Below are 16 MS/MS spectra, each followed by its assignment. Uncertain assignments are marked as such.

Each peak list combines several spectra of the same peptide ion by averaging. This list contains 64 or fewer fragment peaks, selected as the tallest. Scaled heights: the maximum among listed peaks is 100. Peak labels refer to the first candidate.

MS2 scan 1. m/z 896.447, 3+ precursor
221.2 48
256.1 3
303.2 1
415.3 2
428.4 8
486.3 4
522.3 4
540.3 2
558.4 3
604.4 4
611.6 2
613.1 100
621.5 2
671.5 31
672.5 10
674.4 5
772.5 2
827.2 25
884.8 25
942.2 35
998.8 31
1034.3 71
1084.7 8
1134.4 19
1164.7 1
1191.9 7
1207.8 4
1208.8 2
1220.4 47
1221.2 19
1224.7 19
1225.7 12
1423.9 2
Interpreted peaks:
ion	m/z
y4	428.4
y6 +SR	671.5
y13	1224.7
y13 2+	613.1
y17 2+	827.2
y18 2+ +D	884.8
y19 2+ +D	942.2
y20 2+ +I	998.8
y21 2+ +A	1034.3
y23 2+ +TV	1134.4
y24 2+ +D	1191.9
y25 2+ +G	1220.4
b5	522.3
b6 +V	621.5
y13-NH3	1207.8
b7-H2O	674.4
a2	221.2
y6 isotope	672.5
y13-NH3 isotope	1208.8
y13 isotope	1225.7
Peptide call: TFGDTVAIDDLVTDGPGVGADSRPVGR (probable, 90%)

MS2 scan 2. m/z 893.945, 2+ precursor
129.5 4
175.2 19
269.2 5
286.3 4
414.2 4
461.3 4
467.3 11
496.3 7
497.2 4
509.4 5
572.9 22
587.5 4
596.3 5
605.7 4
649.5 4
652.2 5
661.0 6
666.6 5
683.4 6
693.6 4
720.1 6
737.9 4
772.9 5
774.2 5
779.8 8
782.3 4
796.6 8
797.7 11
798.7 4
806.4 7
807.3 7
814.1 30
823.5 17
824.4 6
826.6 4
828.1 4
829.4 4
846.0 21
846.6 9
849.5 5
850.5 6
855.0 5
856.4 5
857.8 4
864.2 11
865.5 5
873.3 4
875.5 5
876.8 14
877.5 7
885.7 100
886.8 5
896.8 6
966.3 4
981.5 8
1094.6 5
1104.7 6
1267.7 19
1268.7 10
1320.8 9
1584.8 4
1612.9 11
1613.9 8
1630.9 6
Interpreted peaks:
ion	m/z
y1 +R	175.2
y4 +EYE	596.3
y5 +S	683.4
y8 +NAI	981.5
y9 +L	1094.6
y14	1630.9
b3 +REQ	414.2
b7	806.4
b10 +NAI	1104.7
b12 +SE	1320.8
b14 +YE	1612.9
y7-H2O	849.5
y7-NH3	850.5
b2-NH3	269.2
y3 or b4-H2O	467.3
b14 isotope	1613.9
Peptide call: REQAAHLNAISEYER (confident, 99%)

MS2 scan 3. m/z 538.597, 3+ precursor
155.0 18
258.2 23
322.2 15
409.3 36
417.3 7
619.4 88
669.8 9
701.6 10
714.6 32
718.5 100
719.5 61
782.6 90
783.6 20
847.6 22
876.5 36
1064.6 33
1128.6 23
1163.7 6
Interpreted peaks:
ion	m/z
y2 +M[+15.9949]R	322.2
y6	782.6
y9 +GC[+57.0215]E	1128.6
y12 2+ +AEV	714.6
b3 +SVA	258.2
y11-H2O 2+	669.8
y6 isotope	783.6
Peptide call: SVAEVGC[+57.0215]EPILHM[+15.9949]R (probable, 90%)

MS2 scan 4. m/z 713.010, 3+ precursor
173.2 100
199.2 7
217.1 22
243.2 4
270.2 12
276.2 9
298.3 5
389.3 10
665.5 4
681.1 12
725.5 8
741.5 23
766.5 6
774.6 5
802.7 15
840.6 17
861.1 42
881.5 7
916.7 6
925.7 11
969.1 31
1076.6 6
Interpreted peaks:
ion	m/z
y2 +EK	276.2
y3 +L	389.3
y6 +HSQ	741.5
y7 +V	840.6
y9 +HV	1076.6
y13 2+	725.5
y16 2+ +VDG	861.1
y17 2+ +E	925.7
y18 2+ +S	969.1
y17-H2O 2+	916.7
b3-H2O	270.2
a2	173.2
Peptide call: SLSEVDGSGNDHVVHSQLEK (probable, 90%)

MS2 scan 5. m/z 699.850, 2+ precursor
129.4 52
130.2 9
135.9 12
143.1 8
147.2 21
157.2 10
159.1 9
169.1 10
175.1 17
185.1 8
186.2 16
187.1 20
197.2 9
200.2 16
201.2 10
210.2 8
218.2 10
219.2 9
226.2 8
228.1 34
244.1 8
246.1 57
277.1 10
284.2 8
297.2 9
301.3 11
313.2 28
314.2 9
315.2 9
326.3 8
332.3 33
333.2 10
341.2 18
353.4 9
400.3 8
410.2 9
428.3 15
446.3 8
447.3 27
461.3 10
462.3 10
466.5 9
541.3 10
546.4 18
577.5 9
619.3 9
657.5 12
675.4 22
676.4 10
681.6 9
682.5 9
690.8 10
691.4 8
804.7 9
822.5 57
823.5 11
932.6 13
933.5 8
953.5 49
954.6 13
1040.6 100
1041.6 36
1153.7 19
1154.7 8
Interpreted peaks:
ion	m/z
y1 +K	147.2
y3 +GK	332.3
y4 +D	447.3
y5 +V	546.4
y6 +E	675.4
y7 +F	822.5
y8 +M	953.5
y9 +S	1040.6
y10 +L	1153.7
y10 2+	577.5
b3 +SGT	246.1
b5 +LS	446.3
b3-H2O	228.1
b4-H2O	341.2
b5-H2O	428.3
a3	218.2
y6 isotope	676.4
y7 isotope	823.5
y8 isotope	954.6
y9 isotope	1041.6
y10 isotope	1154.7
Peptide call: SGTLSMFEVDGKK (confident, 99%)

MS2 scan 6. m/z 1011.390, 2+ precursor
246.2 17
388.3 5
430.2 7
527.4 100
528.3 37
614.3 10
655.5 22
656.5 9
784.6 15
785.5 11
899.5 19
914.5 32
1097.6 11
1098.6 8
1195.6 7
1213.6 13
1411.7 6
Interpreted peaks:
ion	m/z
y2 +AR	246.2
y4 +LA	430.2
y5 +P	527.4
y6 +K	655.5
y7 +E	784.6
y8 +D	899.5
y10 +S[+79.9663]E	1195.6
y10-H3PO4	1097.6
b7-H3PO4	614.3
a5	388.3
y5 isotope	528.3
y6 isotope	656.5
y10-H3PO4 isotope	1098.6
Peptide call: SGGDVS[+79.9663]EDS[+79.9663]EDEKPLAAR (possible, 45%) / S[+79.9663]GGDVSEDS[+79.9663]EDEKPLAAR (unlikely, 35%) / S[+79.9663]GGDVS[+79.9663]EDSEDEKPLAAR (unlikely, 10%)
The site of the modification is ambiguous.

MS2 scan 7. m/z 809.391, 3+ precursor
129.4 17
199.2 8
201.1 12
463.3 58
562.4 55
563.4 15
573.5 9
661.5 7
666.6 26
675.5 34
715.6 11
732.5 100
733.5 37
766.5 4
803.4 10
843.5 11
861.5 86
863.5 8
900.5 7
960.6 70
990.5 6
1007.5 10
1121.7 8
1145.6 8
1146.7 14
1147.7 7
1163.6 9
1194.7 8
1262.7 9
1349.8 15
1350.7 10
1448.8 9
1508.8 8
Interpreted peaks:
ion	m/z
y4	463.3
y5 +V	562.4
y6 +L	675.5
y7 +G	732.5
y8 +E	861.5
y9 +V	960.6
y11 +SV	1146.7
y15	1508.8
y8-H2O	843.5
b8-H2O	900.5
b12-H2O	1262.7
b13-H2O	1349.8
b14-H2O	1448.8
prec-H2O 3+	803.4
y5 isotope	563.4
y7 isotope	733.5
y11 isotope	1147.7
b13-H2O isotope	1350.7
Peptide call: SVGC[+57.0215]YLTHAGFSSVVEGLVAGC[+57.0215]R (probable, 90%)

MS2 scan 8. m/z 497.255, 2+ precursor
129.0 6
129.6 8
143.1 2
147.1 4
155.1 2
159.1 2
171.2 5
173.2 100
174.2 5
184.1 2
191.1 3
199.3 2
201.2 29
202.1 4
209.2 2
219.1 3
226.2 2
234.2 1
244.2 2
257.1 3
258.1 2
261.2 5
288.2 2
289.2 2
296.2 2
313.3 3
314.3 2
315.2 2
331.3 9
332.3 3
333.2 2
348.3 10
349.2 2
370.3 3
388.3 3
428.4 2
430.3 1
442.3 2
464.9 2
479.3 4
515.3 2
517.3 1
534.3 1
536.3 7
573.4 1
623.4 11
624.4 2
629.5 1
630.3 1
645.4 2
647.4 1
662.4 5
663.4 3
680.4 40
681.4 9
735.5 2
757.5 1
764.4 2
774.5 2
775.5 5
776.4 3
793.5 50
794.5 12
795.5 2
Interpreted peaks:
ion	m/z
y1 +K	147.1
y2 +N	261.2
y3 +S	348.3
y4 +M	479.3
y5 +G	536.3
y6 +S	623.4
y7 +G	680.4
y8 +L	793.5
b2 +SI	201.2
b3 +L	314.3
y2-NH3	244.2
y3-NH3	331.3
y7-H2O	662.4
y8-H2O	775.5
a2	173.2
y6 isotope	624.4
y7 isotope	681.4
y8 isotope	794.5
Peptide call: SILGSGMSNK (confident, 99%)

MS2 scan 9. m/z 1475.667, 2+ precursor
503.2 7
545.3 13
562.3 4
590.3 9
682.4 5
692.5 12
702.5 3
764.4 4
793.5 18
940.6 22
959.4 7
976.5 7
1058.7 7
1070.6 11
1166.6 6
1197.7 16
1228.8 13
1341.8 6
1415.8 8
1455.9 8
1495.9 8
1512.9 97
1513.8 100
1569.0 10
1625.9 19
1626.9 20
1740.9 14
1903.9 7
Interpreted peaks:
ion	m/z
y4	545.3
y5 +F	692.5
y6 +T	793.5
y7 +F	940.6
y9 +QE	1197.7
y11 +AF	1415.8
y12 +P	1512.9
y13 +L	1625.9
y14 +D	1740.9
y15 +Y	1903.9
b9	976.5
b9-NH3	959.4
y12 isotope	1513.8
y13 isotope	1626.9
Peptide call: TDAVTDDEEAYDLPAFQEFTFEQLR (probable, 90%)

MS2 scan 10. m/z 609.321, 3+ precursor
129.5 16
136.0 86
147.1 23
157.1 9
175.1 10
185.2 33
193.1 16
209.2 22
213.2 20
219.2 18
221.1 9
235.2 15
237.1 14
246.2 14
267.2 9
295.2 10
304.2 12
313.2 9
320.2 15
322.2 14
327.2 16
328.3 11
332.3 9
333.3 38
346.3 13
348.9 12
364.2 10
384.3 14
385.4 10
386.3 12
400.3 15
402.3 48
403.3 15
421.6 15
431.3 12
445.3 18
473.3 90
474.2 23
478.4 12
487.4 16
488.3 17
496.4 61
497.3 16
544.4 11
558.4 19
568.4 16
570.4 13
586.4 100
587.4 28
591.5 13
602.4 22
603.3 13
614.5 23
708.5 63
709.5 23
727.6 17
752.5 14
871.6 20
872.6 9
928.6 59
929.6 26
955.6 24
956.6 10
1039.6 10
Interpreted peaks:
ion	m/z
y1 +K	147.1
y2 +V	246.2
y3 +S	333.3
y4 +Y	496.4
y6 +VI	708.5
y7 +Y	871.6
y8 +G	928.6
b3 +TYH	402.3
b4 +A	473.3
b5 +I	586.4
b9	955.6
y9-NH3	1039.6
b3-H2O	384.3
b5-H2O	568.4
b7-H2O	752.5
a4	445.3
a5	558.4
b4 2+ or a2	237.1
b9 2+ or y4-H2O	478.4
immonium Y	136.0
b3 isotope	403.3
b4 isotope	474.2
y4 isotope	497.3
b5 isotope	587.4
y6 isotope	709.5
y7 isotope	872.6
y8 isotope	929.6
b9 isotope	956.6
Peptide call: TYHAIPSQGYVIYSVK (confident, 99%)

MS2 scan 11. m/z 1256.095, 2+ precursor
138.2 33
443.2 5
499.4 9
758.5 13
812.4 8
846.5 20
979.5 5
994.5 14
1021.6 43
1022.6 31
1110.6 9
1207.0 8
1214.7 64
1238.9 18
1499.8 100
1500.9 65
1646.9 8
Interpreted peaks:
ion	m/z
y9	846.5
y13	1214.7
y16 +PST	1499.8
y17 +F	1646.9
y8-NH3	758.5
b10-H2O	994.5
y16 isotope	1500.9
Peptide call: SIDGGAC[+57.0215]FGFPSTPEAAAQSGLVSGK (possible, 60%)

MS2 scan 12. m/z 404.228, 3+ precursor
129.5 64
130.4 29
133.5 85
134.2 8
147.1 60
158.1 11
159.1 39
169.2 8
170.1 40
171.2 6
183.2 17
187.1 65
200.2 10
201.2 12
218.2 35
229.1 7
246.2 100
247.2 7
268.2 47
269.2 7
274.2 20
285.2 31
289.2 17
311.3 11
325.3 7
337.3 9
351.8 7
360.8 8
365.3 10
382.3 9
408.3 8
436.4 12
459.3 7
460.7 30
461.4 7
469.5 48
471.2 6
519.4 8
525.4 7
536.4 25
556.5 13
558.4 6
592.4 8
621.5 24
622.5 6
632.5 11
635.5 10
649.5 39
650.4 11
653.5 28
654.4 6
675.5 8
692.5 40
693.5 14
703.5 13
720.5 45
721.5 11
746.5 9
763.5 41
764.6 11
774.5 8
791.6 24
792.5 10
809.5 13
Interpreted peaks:
ion	m/z
y1 +K	147.1
y2 +A	218.2
y3 +A	289.2
y5 +GL	459.3
y6 +P	556.5
y7 +P	653.5
y9 2+ +QR	469.5
b2 +SW	274.2
b4 +QR	558.4
y2-H2O	200.2
y2-NH3	201.2
a2	246.2
y8 or b7	809.5
immonium W	159.1
y7 isotope	654.4
Peptide call: SWQRPPGLAAK (confident, 99%)

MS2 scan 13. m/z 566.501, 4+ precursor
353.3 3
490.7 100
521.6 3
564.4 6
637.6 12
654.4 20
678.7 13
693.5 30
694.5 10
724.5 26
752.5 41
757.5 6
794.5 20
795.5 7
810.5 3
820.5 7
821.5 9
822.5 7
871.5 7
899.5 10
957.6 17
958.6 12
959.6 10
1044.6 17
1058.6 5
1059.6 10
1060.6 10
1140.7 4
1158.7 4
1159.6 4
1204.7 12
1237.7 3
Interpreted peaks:
ion	m/z
y6	693.5
y7 +T	794.5
y8 +Y	957.6
y9 +S	1044.6
y10 +C[+57.0215]	1204.7
b6	752.5
b7 +F	899.5
b8 +C[+57.0215]	1059.6
a6	724.5
a7	871.5
y6 isotope	694.5
y7 isotope	795.5
y8 isotope	958.6
Peptide call: RSDMYVFC[+57.0215]C[+57.0215]SYTHNVAPR (probable, 90%)

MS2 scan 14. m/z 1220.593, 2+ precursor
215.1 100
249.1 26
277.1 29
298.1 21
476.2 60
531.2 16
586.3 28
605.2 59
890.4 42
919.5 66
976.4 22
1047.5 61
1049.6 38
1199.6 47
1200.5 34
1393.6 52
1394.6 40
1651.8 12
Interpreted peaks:
ion	m/z
y4	476.2
y5 +E	605.2
y8 +ATL	890.4
y11 +TAH	1199.6
y13 +GH	1393.6
b2 +TL	215.1
b8	1047.5
b5-H2O	586.3
y11 isotope	1200.5
y13 isotope	1394.6
Peptide call: TLEFLWQEGHTAHATLEEAEK (probable, 90%)

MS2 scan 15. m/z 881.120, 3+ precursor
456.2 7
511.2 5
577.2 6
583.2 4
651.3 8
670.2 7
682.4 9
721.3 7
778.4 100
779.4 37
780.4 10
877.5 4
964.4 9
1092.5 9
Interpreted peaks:
ion	m/z
y8	778.4
y9 +V	877.5
y10 +S	964.4
y12 +GA	1092.5
b7-H2O	651.3
y8 isotope	779.4
Peptide call: SAQDPVASSPSPSPLQGASVPPPPSGVK (possible, 60%)

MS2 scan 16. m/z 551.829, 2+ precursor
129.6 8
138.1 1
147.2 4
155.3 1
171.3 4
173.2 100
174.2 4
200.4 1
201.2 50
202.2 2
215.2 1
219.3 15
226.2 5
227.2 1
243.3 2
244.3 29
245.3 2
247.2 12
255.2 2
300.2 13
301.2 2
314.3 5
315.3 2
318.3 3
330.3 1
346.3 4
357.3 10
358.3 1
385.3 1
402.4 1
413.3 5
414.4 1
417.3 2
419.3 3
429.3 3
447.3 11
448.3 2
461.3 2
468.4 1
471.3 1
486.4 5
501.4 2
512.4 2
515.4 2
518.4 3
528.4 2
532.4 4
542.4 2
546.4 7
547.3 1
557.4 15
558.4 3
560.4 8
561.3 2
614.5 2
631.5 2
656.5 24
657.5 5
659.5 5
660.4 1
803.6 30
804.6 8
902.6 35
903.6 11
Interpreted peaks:
ion	m/z
y1 +K	147.2
y2 +P	244.3
y3 +L	357.3
y4 +E	486.4
y5 +A	557.4
y6 +V	656.5
y7 +F	803.6
y8 +V	902.6
b2 +TV	201.2
b3 +V	300.2
b4 +F	447.3
b5 +V	546.4
y2-H2O	226.2
b4-H2O	429.3
a2	173.2
a4	419.3
a5	518.4
y3 isotope	358.3
b4 isotope	448.3
b5 isotope	547.3
y5 isotope	558.4
y6 isotope	657.5
y7 isotope	804.6
y8 isotope	903.6
Peptide call: TVVFVAELPK (confident, 99%)

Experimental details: Sampled organism(s): Zea mays. Precursor fragmentation: HCD. The fragment scans are low resolution (about ±0.5 m/z).